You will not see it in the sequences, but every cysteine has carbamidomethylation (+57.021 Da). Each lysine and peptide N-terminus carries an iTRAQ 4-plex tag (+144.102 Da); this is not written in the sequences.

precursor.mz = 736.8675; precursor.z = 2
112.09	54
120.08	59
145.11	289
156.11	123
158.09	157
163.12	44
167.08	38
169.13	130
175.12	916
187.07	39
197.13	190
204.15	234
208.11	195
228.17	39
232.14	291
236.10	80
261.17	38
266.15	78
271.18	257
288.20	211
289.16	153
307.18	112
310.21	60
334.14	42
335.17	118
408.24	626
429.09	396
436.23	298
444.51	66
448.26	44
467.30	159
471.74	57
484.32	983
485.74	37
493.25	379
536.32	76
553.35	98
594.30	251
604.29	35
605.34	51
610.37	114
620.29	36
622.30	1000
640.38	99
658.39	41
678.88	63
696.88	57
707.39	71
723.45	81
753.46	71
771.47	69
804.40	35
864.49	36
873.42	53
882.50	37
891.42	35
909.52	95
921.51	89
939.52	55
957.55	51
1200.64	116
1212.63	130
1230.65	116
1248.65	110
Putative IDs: {"SGFGEISS[Phospho]PVIR": "90%", "SGFGEIS[Phospho]SPVIR": "5%"}
Modifications: phosphorylation on S8; Formula: C59[13C]3H102N16[15N]O22P; Monoisotopic mass: 1471.7194 Da; Precursor mass error: +0.7 ppm; Share of listed intensity explained: 72%; Protein: Nuclear pore complex protein Nup107 (NUP107, P57740); Species: Homo sapiens; Residues the ladder does not order: I6-S8, P9-V10
Peak assignments (top candidate): 112.09 [imm R-NH3]; 120.08 [imm F]; 145.11 [intact tag]; 158.09 [y1-NH3]; 169.13 [internal-PV-CO]; 175.12 [y1]; 187.07 [internal-GE]; 197.13 [internal-PV]; 204.15 [a1]; 232.14 [b1]; 261.17 [a2]; 271.18 [y2-NH3]; 288.20 [y2]; 289.16 [b2]; 310.21 [internal-PVI]; 334.14 [internal-FGE]; 408.24 [a3]; 436.23 [b3]; 467.30 [y4-NH3]; 484.32 [y4]; 493.25 [b4]; 553.35 [y5-H3PO4]; 594.30 [a5]; 604.29 [b5-H2O]; 622.30 [b5]; 640.38 [y6-H3PO4]; 753.46 [y7-H3PO4]; 804.40 [b7-H2O]; 882.50 [y8-H3PO4]; 939.52 [y9-H3PO4]; 1200.64 [b11-H3PO4]

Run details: The sample analysed here came from Homo sapiens. Quantitative phosphoproteomics comparing a metastatic clone of the colorectal cancer cell line HCT116 with its non-metastatic parent clone. IMAC phosphopeptide enrichment, iTRAQ labelling (metastatic 116/117, parent 114/115), SCX fractionation, reversed-phase LC-MS/MS on LTQ Orbitrap Velos with HCD or CID fragmentation. Conditions of this sample: strain: HCT116; material: cells; extract: IMAC phosphopeptide enrichment; itraq mix: metastatic clone (116, 117) and non-metastatic parent clone (114, 115). The sample was digested using trypsin. The peptides were measured on LTQ Orbitrap Velos.